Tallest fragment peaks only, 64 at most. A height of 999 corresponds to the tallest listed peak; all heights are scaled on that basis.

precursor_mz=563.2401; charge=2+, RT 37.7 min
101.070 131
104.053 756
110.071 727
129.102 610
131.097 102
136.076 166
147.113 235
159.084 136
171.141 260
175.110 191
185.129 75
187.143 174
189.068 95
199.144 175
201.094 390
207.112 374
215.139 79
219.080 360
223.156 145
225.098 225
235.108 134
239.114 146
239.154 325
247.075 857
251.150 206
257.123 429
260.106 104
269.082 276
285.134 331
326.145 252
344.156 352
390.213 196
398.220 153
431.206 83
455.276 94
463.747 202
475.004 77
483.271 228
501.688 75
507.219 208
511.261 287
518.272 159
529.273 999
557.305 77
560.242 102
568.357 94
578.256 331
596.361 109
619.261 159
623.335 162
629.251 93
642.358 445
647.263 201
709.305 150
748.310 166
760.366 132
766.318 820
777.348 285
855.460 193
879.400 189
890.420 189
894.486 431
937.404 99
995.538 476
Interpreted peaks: {"104.053": "M immonium", "110.071": "H immonium", "136.076": "Y immonium", "219.080": "a(2)", "239.114": "y(2)-18", "247.075": "b(2)", "257.123": "y(2)", "260.106": "GMA internal", "326.145": "y(3)-18", "344.156": "y(3)", "507.219": "y(4)", "560.242": "y(5)-18", "578.256": "y(5)", "619.261": "b(6)", "748.310": "y(7)-18", "766.318": "y(7)", "879.400": "y(8)"}
Shortlist:
1. MDIGMAYSHT [99%]
Theoretical neutral mass: 1124.4631 Da; Error: +2.3 ppm; Share of listed intensity explained: 37%; Bond coverage: 6 of 9; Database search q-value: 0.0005; Residues the ladder does not order: M1-D2, G4-M5, H9-T10

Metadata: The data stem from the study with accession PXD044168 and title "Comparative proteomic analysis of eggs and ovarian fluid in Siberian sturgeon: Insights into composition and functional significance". The biological material was derived from Acipenser baerii. For digestion, trypsin was used. The spectra were recorded on Orbitrap Exploris 480.